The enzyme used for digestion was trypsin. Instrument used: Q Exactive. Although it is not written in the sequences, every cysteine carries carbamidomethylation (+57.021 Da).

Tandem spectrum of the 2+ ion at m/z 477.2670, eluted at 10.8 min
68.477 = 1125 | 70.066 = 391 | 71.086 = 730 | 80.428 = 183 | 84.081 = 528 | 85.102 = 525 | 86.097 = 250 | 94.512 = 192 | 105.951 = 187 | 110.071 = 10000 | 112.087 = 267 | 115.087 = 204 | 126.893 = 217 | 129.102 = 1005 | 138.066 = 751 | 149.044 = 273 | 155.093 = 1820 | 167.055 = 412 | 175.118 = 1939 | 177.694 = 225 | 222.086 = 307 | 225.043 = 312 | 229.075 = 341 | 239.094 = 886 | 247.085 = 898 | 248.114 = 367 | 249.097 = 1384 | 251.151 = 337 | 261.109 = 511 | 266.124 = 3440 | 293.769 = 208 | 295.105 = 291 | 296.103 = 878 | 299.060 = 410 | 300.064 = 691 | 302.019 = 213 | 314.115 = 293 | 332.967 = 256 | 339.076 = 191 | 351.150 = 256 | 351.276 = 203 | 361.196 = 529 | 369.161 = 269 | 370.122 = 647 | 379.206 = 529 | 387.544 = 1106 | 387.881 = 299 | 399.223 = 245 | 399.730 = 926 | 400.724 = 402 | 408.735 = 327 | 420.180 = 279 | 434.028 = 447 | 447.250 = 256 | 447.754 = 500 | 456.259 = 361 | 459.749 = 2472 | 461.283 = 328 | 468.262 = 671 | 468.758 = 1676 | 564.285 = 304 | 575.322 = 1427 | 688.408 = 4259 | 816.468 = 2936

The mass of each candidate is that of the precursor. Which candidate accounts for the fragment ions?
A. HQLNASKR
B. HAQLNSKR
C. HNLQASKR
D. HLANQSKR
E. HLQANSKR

Option A. Matched b and y ions stand at 9 for A, 4 for B, 5 for C, 5 for D and 7 for E.

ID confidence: 0.99
Ion assignments:
84.081 Imm-K-NH3
86.097 Imm-L/I
110.071 Imm-H
112.087 Imm-R-NH3
175.118 y1
248.114 b2-H2O
249.097 b2-NH3
266.124 b2
361.196 b3-H2O
379.206 b3
399.730 y7-H2O^2+
408.735 y7^2+
461.283 y4
468.262 prec-H2O^2+
468.758 prec-NH3^2+
564.285 b5
575.322 y5
688.408 y6
816.468 y7